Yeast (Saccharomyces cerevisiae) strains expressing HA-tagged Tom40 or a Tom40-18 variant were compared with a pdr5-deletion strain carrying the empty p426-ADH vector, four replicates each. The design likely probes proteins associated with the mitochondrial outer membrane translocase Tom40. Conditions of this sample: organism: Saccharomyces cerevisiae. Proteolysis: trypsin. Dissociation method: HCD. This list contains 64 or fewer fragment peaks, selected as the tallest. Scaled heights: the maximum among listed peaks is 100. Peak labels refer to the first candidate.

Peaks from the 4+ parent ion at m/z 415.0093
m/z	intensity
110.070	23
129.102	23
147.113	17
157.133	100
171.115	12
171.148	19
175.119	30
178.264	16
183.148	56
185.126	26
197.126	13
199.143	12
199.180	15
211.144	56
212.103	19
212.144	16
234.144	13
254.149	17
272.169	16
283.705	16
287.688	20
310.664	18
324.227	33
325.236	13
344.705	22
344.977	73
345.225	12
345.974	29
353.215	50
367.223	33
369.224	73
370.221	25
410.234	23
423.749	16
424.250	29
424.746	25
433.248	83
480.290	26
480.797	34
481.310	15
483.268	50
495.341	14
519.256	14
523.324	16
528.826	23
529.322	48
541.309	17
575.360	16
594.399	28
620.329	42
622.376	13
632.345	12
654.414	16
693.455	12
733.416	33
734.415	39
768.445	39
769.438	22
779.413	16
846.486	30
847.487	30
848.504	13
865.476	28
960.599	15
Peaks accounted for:
mz,ion
110.070,imm. H
129.102,y(1)-H2O
147.113,y(1)
211.144,b(2)-NH3
234.144,y(2)
254.149,internal PVG
424.250,y(8)-H2O²⁺
433.248,y(8)²⁺
481.310,b(5)
541.309,y(5)
594.399,b(6)
693.455,b(7)
768.445,y(7)
847.487,y(8)-H2O
865.476,y(8)
Top hit: VKPVGIVVPNLGHLSK
Match confidence: very high
Formula: C77H133N21O19; Mass error: -0.3 ppm; Share of listed intensity explained: 25%; Bonds covered: 8 of 15; Residues the ladder does not order: V1-G5, N10-L11, G12-L14